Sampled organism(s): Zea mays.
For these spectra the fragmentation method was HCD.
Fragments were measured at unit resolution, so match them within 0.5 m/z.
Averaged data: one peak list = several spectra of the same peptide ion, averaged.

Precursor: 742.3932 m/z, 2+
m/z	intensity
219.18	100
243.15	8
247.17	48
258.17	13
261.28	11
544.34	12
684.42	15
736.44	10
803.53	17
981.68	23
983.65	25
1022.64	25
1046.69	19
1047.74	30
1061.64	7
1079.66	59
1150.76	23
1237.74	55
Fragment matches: {"a2+": 219.18, "b2+": 247.17, "y7-NH3+": 803.53, "y9+": 1022.64, "y10+": 1079.66, "y11+": 1150.76, "y12+": 1237.74}
Potential peptides:
1) VFSAGSDGQVILYK	90%
Chemical formula: C68H106N16O21
Explained intensity: 65%
Cleavages seen: 4 of 13
Order not fixed by the main ion series: V1-F2, S6-K14